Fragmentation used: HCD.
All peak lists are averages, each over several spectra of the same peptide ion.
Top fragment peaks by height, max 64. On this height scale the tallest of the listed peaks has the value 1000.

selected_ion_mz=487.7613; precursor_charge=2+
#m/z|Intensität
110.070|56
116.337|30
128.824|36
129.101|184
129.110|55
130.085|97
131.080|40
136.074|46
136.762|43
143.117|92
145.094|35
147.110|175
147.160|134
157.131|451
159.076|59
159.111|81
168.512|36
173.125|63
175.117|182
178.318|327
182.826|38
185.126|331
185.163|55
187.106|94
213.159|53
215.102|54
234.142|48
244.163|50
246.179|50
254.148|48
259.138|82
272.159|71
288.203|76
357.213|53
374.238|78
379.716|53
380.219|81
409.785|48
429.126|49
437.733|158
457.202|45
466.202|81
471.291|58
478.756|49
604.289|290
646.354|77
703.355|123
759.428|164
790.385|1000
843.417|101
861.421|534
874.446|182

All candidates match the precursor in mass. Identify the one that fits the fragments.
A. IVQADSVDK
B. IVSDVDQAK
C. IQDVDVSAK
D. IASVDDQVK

Option: D; peptide: IASVDDQVK. Totals of matched b and y ions: 3 for A, 3 for B, 2 for C and 9 for D.

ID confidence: near certain
Fragment matches:
ion	m/z
y1	147.110
y2	246.179
y3	374.238
y5	604.289
y6	703.355
y7	790.385
y8	861.421
b2	185.126
b3	272.159
y1-H2O	129.101
y1-NH3	130.085
y3-NH3	357.213
y8-H2O	843.417
b3-H2O	254.148
a2	157.131
a3	244.163
parent-H2O 2+	478.756
int AS-CO	131.080
int AS	159.076
int SV-CO	159.111
int SV	187.106
int VD	215.102